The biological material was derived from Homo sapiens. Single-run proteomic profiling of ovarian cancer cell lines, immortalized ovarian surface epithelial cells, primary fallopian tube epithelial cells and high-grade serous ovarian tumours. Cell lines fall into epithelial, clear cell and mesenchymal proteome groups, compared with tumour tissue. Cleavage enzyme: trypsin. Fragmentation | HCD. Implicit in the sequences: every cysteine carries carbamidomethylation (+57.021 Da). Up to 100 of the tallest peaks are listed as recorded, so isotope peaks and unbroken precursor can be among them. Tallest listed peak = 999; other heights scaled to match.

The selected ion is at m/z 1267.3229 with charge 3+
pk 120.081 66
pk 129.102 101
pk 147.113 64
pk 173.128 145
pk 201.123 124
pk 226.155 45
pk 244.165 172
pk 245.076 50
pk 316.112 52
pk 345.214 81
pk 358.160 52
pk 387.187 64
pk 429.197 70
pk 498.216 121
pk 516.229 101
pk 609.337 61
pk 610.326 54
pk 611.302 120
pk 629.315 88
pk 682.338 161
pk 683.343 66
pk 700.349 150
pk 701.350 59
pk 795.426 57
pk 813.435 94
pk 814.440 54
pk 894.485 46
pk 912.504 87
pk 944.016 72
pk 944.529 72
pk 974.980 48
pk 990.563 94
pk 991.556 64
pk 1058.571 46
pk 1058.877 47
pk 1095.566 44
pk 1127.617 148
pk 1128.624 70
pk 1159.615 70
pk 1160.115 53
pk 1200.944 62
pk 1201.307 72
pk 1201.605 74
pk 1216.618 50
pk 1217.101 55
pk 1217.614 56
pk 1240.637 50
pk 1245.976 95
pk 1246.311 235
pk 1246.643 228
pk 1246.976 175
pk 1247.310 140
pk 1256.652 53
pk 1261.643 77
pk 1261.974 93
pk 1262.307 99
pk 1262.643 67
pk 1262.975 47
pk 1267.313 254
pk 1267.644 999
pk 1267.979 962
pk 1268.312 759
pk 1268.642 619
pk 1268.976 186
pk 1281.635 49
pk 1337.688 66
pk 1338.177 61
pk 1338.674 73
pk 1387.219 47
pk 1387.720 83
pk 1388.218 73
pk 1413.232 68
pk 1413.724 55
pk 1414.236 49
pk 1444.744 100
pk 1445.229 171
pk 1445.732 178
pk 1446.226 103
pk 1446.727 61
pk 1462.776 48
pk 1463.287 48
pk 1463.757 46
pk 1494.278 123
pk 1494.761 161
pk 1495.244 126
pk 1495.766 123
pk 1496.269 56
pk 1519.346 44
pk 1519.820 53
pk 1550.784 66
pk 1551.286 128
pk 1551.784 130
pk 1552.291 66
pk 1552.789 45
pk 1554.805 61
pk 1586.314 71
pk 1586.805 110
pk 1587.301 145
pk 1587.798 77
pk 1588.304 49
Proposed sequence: SLADELALVDVLEDKLKGEMM(ox)DLQHGSLFLQTPK
Confidence in the match: 50%
Other candidates: SLADELALVDVLEDKLKGEM(ox)MDLQHGSLFLQTPK 50%
Localization is not certain.
Neutral mass: 3798.947 Da
Labelled peaks, assuming the first: 147.113 is y1 +K | 244.165 is y2 +P | 345.214 is y3 +T | 990.563 is y9 | 1127.617 is y10 +H | 1337.688 is y23++ | 1387.219 is y24++ +V | 1444.744 is y25++ +D | 1494.278 is y26++ +V | 1550.784 is y27++ +L | 1586.314 is y28++ +A | 201.123 is b2 +SL | 387.187 is b4 +AD | 516.229 is b5 +E | 629.315 is b6 +L | 700.349 is b7 +A | 813.435 is b8 +L | 912.504 is b9 +V | 1216.618 is b22++ | 129.102 is y1-H2O | 226.155 is y2-H2O | 498.216 is b5-H2O | 611.302 is b6-H2O | 682.338 is b7-H2O | 795.426 is b8-H2O | 894.485 is b9-H2O | 173.128 is a2 | 1267.313 is p+++ | 245.076 is internal DE | 316.112 is internal ADE | 358.160 is internal DEL | 429.197 is internal LADE | 120.081 is F immonium | 683.343 is b7-H2O iso1 | 701.350 is b7 iso1 | 814.440 is b8 iso1 | 1128.624 is y10 iso1 | 1267.644 is p+++ iso1 | 1267.979 is p+++ iso2 | 1268.312 is p+++ iso3 | 1387.720 is y24++ iso1 | 1388.218 is y24++ iso2 | 1551.286 is y27++ iso1 | 1551.784 is y27++ iso2 | 1552.291 is y27++ iso3 | 1586.805 is y28++ iso1 | 1587.301 is y28++ iso2 | 1587.798 is y28++ iso3